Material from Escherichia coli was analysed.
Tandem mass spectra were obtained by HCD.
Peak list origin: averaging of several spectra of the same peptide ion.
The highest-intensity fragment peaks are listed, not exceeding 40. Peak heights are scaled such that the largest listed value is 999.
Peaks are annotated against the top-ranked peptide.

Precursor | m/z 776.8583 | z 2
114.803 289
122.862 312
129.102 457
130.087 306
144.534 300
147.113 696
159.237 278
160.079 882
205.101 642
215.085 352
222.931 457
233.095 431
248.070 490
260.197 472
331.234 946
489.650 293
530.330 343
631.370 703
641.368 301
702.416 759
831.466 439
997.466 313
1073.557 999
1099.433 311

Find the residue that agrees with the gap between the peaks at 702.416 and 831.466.
A gap of 129.050 fits glutamine (Q) with deamidation, residue mass 129.043.

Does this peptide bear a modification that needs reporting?
Yes: carbamidomethylation on C4 and deamidation on Q7.

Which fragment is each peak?
147.113 (y1); 260.197 (y2); 331.234 (y3); 530.330 (y5); 631.370 (y6); 702.416 (y7); 831.466 (y8); 1073.557 (y10); 233.095 (b2); 129.102 (y1-H2O); 130.087 (y1-NH3); 215.085 (b2-H2O); 205.101 (a2); 248.070 (SC(+57.02) internal)

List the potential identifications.
1) MTSC(+57.02)NQQ(+0.98)ATAQALK [0.90]
2) MTSC(+57.02)NQ(+0.98)QATAQALK [0.05]

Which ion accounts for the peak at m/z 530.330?
m/z 530.330 = y5; the last 5 residues (AQALK), charge 1+.

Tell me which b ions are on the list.
b2.

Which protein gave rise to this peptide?
Phosphate starvation-inducible protein PsiF (psiF, P0AFM4), residues 33 to 46.

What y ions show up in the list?
y1, y2, y3, y5, y6, y7, y8 and y10.